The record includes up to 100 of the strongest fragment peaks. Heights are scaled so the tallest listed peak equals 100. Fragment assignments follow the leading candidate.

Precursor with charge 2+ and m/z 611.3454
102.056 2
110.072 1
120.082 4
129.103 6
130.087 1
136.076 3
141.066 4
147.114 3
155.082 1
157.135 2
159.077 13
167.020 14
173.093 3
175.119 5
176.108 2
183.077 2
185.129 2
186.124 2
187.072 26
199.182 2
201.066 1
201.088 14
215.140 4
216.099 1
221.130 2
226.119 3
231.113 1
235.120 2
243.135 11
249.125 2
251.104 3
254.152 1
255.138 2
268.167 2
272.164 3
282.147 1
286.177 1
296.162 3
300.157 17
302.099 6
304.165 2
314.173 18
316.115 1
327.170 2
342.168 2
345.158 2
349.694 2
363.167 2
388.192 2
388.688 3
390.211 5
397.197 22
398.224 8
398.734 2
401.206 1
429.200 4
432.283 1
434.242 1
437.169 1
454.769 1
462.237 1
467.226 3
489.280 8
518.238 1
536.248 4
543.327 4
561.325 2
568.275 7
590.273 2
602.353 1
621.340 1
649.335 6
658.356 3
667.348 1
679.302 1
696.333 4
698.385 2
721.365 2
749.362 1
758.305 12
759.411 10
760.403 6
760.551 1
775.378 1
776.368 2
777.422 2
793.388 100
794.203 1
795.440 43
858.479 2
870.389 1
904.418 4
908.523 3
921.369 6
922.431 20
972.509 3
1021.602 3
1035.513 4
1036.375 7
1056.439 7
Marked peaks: y1+ (147.114), y4+ (432.283), y5+ (561.325), y6+ (698.385), y6++ (349.694), y7+ (795.440), y7++ (398.224), y8+ (908.523), y8++ (454.769), y9+ (1021.602), b2+ (201.088), b3+ (314.173), y1-H2O+ (129.103), y1-NH3+ (130.087), y5-H2O++ (272.164), y7-H2O+ (777.422), b2-H2O+ (183.077), b3-H2O+ (296.162), a1+ (102.056), a2+ (173.093), a3+ (286.177), internal PHETA (536.248), internal PHETAL (649.335), Imm-H (110.072)
Match: EALIPHETALK
Match probability: 90%
Other possibilities: n/a
Monoisotopic mass: 1220.6765 Da; Bond coverage: 7 of 10; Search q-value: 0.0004; From protein: Chemotaxis protein (C3Y92_16490, A0A4P6HNC6); Protein positions: 87-97; Precursor neutral mass: 1220.676 Da
Likely interfering peptide: DALEPQTYER [z=2] - y1+ (175.119), b2+ (187.072), b3+ (300.157), y2+ (304.165), b4+ (429.200), y3+ (467.226), y4+ (568.275), y5+ (696.333), y6+ (793.388), y7+ (922.431), y8+ (1035.513)

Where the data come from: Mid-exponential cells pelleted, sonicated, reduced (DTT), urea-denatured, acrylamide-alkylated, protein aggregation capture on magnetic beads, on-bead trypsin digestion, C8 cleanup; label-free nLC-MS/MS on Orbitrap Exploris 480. Sample conditions: material: cells; genotype: wild type; treatment: electron donor: methanol; dose: 20 mM; medium: sulfate basal medium with cobalt and vitamin B12; time: mid-exponential phase. Protein cleavage by trypsin. The instrument in this experiment was Orbitrap Exploris 480; ions were fragmented by HCD.